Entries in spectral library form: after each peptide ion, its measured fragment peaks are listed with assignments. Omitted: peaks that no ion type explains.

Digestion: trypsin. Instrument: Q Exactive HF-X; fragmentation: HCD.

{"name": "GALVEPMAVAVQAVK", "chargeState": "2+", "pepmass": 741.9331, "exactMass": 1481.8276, "peaks": [[129.104, 15, "y1-H2O"], [147.115, 11, "y1"], [157.136, 5, "internal-AL-CO"], [185.132, 9, "internal-AL"], [185.167, 14, "internal-LV-CO"], [201.126, 8, "internal-VE-CO"], [213.163, 10, "internal-LV"], [228.137, 5, "internal-VQ"], [229.123, 9, "internal-VE"], [242.153, 77, "b3"], [313.228, 18, "a4"], [317.224, 5, "y3"], [326.175, 6, "internal-VEP"], [341.223, 23, "b4"], [445.283, 9, "y4"], [507.301, 20, "y10^2"], [544.352, 8, "y5"], [569.320, 7, "internal-PMAVAV"], [615.392, 16, "y6"], [714.459, 11, "y7"], [733.411, 12, "p-NH3^2"], [785.502, 10, "y8"], [916.542, 6, "y9"], [1013.595, 100, "y10"], [1124.634, 6, "y11-H2O"], [1142.640, 34, "y11"], [1241.709, 7, "y12"]]}
Confidence: 0.99

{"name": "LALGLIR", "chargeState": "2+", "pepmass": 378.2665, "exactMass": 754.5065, "peaks": [[143.120, 1, "internal-LG-CO"], [157.136, 59, "a2"], [158.095, 1, "y1-NH3"], [171.116, 3, "internal-LG"], [175.122, 12, "y1"], [185.131, 43, "b2"], [242.153, 1, "internal-ALG"], [271.180, 6, "y2-NH3"], [284.201, 5, "internal-LGL"], [286.204, 5, "y5^2"], [288.207, 5, "y2"], [355.239, 2, "b4"], [384.264, 1, "y3-NH3"], [401.293, 7, "y3"], [441.288, 3, "y4-NH3"], [458.315, 64, "y4"], [554.374, 3, "y5-NH3"], [571.401, 100, "y5"], [642.439, 49, "y6"]]}
Confidence: 0.99

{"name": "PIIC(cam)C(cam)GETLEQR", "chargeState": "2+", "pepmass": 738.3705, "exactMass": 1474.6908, "peaks": [[158.095, 13, "y1-NH3"], [175.121, 100, "y1"], [183.152, 84, "a2"], [211.147, 80, "b2"], [303.182, 17, "y2"], [324.232, 15, "b3"], [576.750, 12, "y9^2"], [832.428, 23, "y7"], [992.457, 36, "y8"], [1152.493, 57, "y9"], [1265.580, 83, "y10"]]}
Confidence: 0.90